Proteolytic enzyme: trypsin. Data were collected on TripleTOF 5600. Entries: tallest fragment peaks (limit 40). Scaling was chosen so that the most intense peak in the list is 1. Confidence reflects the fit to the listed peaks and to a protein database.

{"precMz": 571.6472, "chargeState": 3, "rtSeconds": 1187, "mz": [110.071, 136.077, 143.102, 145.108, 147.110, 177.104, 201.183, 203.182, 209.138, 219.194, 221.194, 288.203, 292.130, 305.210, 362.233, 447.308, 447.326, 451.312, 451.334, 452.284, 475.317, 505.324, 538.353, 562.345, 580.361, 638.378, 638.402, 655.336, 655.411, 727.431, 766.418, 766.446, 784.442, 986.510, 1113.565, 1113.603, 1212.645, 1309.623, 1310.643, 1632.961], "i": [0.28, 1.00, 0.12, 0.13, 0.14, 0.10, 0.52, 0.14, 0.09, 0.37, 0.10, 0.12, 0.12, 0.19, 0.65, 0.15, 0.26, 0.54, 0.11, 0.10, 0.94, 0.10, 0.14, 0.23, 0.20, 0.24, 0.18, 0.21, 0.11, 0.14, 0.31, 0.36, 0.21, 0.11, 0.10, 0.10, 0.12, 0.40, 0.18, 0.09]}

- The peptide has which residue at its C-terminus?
  Lysine, written K.

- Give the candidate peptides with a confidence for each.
  [iTRAQ8plex]-GIYQYGFEK[iTRAQ8plex]
Chance of being right: 99%

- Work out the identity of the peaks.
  {"immonium Y": 136.077, "b2": 475.317, "b1": 362.233, "y1": 451.312, "b4": 766.446, "a2": 447.326, "b3": 638.378, "y2-H2O": 562.345, "y4": 784.442, "y2": 580.361, "intact tag": 305.210, "y3": 727.431, "int. YQ": 292.130, "b6": 986.510}

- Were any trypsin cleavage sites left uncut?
  No site was missed.

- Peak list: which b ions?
  b1, b2, b3, b4 and b6.